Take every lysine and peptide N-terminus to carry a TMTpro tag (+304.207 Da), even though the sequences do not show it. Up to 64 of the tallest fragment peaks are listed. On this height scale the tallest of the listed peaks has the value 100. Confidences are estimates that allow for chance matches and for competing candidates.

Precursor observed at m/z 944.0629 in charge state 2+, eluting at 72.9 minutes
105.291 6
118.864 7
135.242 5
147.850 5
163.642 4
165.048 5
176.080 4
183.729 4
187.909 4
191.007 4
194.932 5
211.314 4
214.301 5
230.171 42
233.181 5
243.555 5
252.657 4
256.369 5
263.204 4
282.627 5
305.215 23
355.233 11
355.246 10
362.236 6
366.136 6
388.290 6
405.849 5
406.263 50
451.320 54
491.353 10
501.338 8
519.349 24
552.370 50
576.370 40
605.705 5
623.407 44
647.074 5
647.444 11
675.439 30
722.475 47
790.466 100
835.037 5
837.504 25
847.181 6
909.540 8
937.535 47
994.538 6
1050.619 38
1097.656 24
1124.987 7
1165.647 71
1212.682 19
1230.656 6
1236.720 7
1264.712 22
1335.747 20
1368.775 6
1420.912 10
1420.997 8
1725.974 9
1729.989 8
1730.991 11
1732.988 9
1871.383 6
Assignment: TLGVDFIDVATK
Reliability: 99%
Close rivals: none
Formula: C74[13C]14H145N15[15N]4O25 | Calculated mass: 1886.1010 Da | Intensity explained: 74% | Bond coverage: 11 of 11 | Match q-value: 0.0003 | Protein: Carbamoyl-phosphate synthase [ammonia], mitochondrial (Cps1, Q8C196) | Precursor neutral mass: 1886.111 Da
Fragment assignments: 305.215 [cleaved tag]; 406.263 [b1+]; 451.320 [y1+]; 491.353 [a2+]; 501.338 [b2-H2O+]; 519.349 [b2+]; 552.370 [y2+]; 576.370 [b3+]; 623.407 [y3+]; 647.444 [a4+]; 675.439 [b4+]; 722.475 [y4+]; 790.466 [b5+]; 837.504 [y5+]; 909.540 [a6+]; 937.535 [b6+]; 1050.619 [b7+]; 1097.656 [y7+]; 1165.647 [b8+]; 1212.682 [y8+]; 1236.720 [a9+]; 1264.712 [b9+]; 1335.747 [b10+]; 1368.775 [y10+]

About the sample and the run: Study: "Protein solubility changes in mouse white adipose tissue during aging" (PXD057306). Sample source (organism): Mus musculus. Sample conditions: run type: fraction series; material: white adipose tissue; fraction: basic pH reverse phase fraction 40. The digestion used trypsin. Acquired on Q Exactive HF with HCD.